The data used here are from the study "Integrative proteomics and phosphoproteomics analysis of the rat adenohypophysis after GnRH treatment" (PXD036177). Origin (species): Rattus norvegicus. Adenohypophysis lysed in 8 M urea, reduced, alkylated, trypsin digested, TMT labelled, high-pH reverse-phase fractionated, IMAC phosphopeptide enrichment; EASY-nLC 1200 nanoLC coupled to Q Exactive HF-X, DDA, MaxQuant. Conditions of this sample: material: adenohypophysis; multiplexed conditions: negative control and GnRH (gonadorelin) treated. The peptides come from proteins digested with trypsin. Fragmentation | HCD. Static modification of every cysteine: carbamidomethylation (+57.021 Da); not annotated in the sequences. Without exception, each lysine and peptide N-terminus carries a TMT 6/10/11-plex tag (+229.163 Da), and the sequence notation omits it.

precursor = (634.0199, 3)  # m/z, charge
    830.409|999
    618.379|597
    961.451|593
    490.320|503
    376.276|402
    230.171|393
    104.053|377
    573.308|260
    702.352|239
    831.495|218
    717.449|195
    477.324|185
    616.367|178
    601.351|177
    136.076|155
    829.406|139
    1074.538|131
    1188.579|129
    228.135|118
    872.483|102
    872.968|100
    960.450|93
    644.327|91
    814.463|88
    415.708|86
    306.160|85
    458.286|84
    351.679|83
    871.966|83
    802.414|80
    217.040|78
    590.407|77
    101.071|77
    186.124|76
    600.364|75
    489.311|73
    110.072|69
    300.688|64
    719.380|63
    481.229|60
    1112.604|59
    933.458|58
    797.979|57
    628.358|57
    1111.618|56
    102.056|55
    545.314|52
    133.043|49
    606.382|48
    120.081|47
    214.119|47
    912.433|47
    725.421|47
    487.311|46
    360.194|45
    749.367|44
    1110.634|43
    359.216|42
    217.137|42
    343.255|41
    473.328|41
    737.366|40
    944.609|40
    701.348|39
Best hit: DQEFYVPYRPK - likely
Precursor neutral mass: 1899.038 Da
Marked peaks: 101.071 imm(Q), 102.056 imm(E), 120.081 imm(F), 136.076 imm(Y), 230.171 tag ion, 376.276 y_1, 473.328 y_2, 749.367 b_4, 912.433 b_5